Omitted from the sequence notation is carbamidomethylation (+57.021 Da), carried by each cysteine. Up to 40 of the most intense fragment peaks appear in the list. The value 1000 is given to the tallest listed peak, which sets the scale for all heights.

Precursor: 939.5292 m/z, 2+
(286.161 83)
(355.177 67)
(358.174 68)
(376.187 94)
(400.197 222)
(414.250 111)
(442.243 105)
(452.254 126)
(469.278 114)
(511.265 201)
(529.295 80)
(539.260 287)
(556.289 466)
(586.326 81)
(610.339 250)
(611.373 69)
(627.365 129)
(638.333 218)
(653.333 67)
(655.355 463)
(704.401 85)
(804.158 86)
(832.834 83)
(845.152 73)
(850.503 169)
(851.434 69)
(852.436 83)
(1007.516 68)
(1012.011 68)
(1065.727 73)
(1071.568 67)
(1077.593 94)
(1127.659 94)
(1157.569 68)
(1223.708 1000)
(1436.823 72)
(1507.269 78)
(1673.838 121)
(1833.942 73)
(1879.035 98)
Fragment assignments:
400.20,VWN internal
414.25,a4
442.24,b4
539.26,b5-NH3
556.29,b5
627.37,a6
638.33,b6-NH3
655.36,b6
850.50,y7
1223.71,y10
1436.82,y12
Assignment: VGVWNVPYISNIYLIK, probability 0.90
PTMs: none
Calculated mass: 1877.0451 Da
Error: -0.7 ppm
Bond coverage: 4 of 15
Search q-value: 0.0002
Protein: Procollagen-lysine,2-oxoglutarate 5-dioxygenase 1 (PLOD1, Q02809)

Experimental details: Source organism: Homo sapiens. The proteins were cleaved with trypsin. MS instrument: timsTOF Pro. Note that fragments of known charge are reported as if singly charged.